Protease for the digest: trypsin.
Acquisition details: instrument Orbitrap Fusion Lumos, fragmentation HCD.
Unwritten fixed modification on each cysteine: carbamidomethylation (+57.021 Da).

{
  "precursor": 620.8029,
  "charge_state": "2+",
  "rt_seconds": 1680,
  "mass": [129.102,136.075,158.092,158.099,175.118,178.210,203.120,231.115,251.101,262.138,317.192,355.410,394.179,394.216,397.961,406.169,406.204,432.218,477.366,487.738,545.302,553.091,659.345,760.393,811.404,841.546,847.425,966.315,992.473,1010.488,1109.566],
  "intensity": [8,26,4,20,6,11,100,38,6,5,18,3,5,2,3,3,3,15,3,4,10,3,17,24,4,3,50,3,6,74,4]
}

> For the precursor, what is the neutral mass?
First m/z − 1.00728, then × 2: 1239.591 Da.

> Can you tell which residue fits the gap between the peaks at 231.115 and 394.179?
Subtraction gives 163.064, which matches the residue mass of tyrosine (Y) (163.063).

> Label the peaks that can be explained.
175.12 -> y1+ +R, 317.19 -> y3+ +AA, 432.22 -> y4+ +D, 545.30 -> y5+ +L, 659.35 -> y6+ +N, 760.39 -> y7+ +T, 847.43 -> y8+ +S, 1010.49 -> y9+ +Y, 231.12 -> b2+ +MV, 394.18 -> b3+ +Y, 158.09 -> y1-NH3+, 992.47 -> y9-H2O+, 203.12 -> a2+, 251.10 -> internal-YS, 136.08 -> Imm-Y

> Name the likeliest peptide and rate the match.
MVYSTNLDAAR
Confidence: confident

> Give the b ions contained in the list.
b2 and b3.

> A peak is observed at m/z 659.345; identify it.
The ion y6+ gives the peak at m/z 659.345; it corresponds to the last 6 residues (NLDAAR), charge 1+.

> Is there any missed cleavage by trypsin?
No missed sites.

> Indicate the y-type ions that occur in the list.
y1, y3, y4, y5, y6, y7, y8 and y9.